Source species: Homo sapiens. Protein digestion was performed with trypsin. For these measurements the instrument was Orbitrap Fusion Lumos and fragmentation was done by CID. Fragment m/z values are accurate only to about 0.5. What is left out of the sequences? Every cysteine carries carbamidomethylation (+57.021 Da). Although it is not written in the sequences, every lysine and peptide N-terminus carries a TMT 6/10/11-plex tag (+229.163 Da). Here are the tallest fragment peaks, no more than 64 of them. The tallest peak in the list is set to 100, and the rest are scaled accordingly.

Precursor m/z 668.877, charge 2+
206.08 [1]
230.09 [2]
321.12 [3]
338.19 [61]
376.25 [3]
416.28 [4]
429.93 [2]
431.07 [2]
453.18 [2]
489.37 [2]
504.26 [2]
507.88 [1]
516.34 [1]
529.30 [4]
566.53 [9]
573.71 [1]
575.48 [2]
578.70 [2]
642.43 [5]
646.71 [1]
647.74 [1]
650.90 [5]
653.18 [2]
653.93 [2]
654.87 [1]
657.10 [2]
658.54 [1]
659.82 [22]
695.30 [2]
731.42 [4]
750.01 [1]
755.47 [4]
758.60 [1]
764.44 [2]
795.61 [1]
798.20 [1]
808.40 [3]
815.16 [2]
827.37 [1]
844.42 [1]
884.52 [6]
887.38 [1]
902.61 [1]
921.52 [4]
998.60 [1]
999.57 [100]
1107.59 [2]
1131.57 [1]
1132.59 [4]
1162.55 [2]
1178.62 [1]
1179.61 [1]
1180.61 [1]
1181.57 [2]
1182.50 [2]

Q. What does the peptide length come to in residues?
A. 8 residues.

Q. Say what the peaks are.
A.
y2 +YR	338.19
y3 +D	453.18
y6 +LLE	808.40
y7 +I	921.52
b1 +W	416.28
b2 +I	529.30
b3 +L	642.43
b4 +L	755.47
b5 +E	884.52
b6 +D	999.57
y2-NH3	321.12
parent-H2O++	659.82

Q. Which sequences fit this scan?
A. WILLEDYR
How sure: 99%
Next best: n/a

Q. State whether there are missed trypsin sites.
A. Missed cleavages: none.

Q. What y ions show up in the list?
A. y2, y3, y6 and y7.

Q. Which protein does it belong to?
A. Adenosine deaminase 2 (ADA2, Q9NZK5), residues 162 to 169.

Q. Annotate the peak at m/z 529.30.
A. At m/z 529.30 the ion is b2, which denotes the first 2 residues (WI), charge 1+.